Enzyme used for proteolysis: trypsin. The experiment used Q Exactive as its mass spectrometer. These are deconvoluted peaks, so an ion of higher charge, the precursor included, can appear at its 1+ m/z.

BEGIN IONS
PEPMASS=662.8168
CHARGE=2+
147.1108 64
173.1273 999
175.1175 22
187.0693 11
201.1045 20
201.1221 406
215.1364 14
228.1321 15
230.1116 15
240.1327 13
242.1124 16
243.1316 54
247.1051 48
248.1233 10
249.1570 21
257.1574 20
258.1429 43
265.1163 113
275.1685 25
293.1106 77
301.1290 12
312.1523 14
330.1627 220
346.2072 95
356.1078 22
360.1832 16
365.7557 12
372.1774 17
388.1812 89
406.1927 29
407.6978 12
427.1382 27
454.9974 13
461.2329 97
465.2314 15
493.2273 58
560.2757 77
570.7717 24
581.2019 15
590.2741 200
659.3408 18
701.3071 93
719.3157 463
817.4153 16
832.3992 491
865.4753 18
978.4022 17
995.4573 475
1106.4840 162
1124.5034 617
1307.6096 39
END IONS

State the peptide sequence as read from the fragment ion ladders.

The precursor has m/z 662.8168 and charge 2+, which gives a neutral mass of 1323.619 Da.

y series read C-terminus first; origin at water plus a proton (19.018):
y1 147.1108: +128.0930 = K
y2 275.1685: +128.0577 = Q
y3 346.2072: +71.0387 = A
y4 461.2329: +115.0257 = D
y5 590.2741: +129.0412 = E
y6 719.3157: +129.0416 = E
y7 832.3992: +113.0835 = L/I
y8 995.4573: +163.0581 = Y
y9 1124.5034: +129.0461 = E
Last y ion to MH+: 200.12 = perhaps L/I + S, or T + V (order unknown)

The b-ion series, read from the N-terminus, with a start of 1.007 (one proton):
b2 201.1221: +200.1148 = perhaps L/I + S, or T + V (order unknown)
b3 330.1627: +129.0406 = E
b4 493.2273: +163.0646 = Y

That gives [200.1148]EYLEEDAQK; these steps do not settle the rest. I and L are not distinguished.

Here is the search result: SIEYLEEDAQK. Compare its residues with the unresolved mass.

SI weighs 200.116, for the gap of 200.1148.
Peptide mass: 1323.619 Da (calculated).

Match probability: 0.99
Matched peaks: a_2 (173.1273); y_9 (1124.5034); y_7 (832.3992); y_8 (995.4573); y_6 (719.3157); b_2 (201.1221); b_3 (330.1627); y_5 (590.2741); y_9-H2O (1106.4840); int EY-CO (265.1163); y_4 (461.2329); y_3 (346.2072); y_6-H2O (701.3071); int IEY-H2O (388.1812); int EY (293.1106); y_1 (147.1108); b_4 (493.2273); int IE (243.1316); y_2-NH3 (258.1429); int IEY (406.1927); y_2 (275.1685); y_2-H2O (257.1574); a_4 (465.2314); b_3-H2O (312.1523); int IE-CO (215.1364); y_7-H2O²⁺ (407.6978); int DA (187.0693)